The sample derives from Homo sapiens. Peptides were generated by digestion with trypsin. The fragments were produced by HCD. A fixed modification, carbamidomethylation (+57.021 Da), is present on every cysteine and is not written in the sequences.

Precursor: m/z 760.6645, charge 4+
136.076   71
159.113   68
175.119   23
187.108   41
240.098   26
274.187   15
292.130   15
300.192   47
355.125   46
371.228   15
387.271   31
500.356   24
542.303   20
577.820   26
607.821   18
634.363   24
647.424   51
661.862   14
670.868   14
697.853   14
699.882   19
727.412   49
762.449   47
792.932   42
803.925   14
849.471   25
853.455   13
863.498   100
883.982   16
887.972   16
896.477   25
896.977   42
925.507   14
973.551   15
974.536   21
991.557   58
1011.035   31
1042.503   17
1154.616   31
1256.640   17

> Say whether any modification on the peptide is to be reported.
No.

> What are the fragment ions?
175.119,y1
274.187,y2
387.271,y3
500.356,y4
647.424,y5
762.449,y6
863.498,y7
991.557,y8
187.108,b2
300.192,b3
371.228,b4
577.820,b11++
670.868,b13++
727.412,b14++
792.932,b15++
849.471,b16++
973.551,y8-H2O
974.536,y8-NH3
661.862,b13-H2O++
883.982,b17-H2O++
159.113,a2
292.130,internal-YQ
136.076,immonium Y

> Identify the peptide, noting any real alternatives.
1. SVIAPLAEHHVSVLMLSTYQTDFILVR [secure]

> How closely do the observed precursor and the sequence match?
The m/z calculates to 760.6639, so the error is +0.8 ppm.

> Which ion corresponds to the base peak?
The annotation at m/z 863.498 is y7, which stands for the last 7 residues (TDFILVR), charge 1+.

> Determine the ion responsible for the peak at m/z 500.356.
Assignment for m/z 500.356: y4, i.e. the last 4 residues (ILVR), charge 1+.

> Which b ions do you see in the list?
b2, b3, b4, b11, b13, b14, b15 and b16.